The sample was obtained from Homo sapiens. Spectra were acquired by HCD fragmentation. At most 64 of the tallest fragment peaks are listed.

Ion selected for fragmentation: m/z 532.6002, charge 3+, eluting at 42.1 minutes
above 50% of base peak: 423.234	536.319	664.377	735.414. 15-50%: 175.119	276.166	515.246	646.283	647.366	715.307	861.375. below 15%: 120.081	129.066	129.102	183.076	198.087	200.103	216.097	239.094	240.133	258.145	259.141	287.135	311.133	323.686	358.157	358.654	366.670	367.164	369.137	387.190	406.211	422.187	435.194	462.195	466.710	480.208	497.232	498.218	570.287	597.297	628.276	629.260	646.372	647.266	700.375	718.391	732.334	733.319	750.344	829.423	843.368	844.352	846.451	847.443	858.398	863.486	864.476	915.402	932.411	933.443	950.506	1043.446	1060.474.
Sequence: KEEQMSQAQLFTR
Confidence: confident, 99%
Not ruled out: n/a
Mods: none
Share of listed intensity explained: 83%
Stretches of unproven order: K1-E2
Ions assigned: 175.12 y1; 276.17 y2; 423.23 y3; 536.32 y4; 664.38 y5; 735.41 y6; 950.51 y8; 258.15 b2; 387.19 b3; 515.25 b4; 646.28 b5; 733.32 b6; 367.16 b6^2+; 861.38 b7; 932.41 b8; 466.71 b8^2+; 1060.47 b9; 259.14 y2-NH3; 406.21 y3-NH3; 646.37 y5-H2O; 323.69 y5-H2O^2+; 718.39 y6-NH3; 846.45 y7-NH3; 240.13 b2-H2O; 497.23 b4-H2O; 498.22 b4-NH3; 628.28 b5-H2O; 629.26 b5-NH3; 715.31 b6-H2O; 358.16 b6-H2O^2+; 843.37 b7-H2O; 844.35 b7-NH3; 422.19 b7-H2O^2+; 1043.45 b9-NH3; 198.09 int. SQ-H2O; 200.10 int. QA; 216.10 int. SQ; 287.14 int. SQA; 120.08 immonium F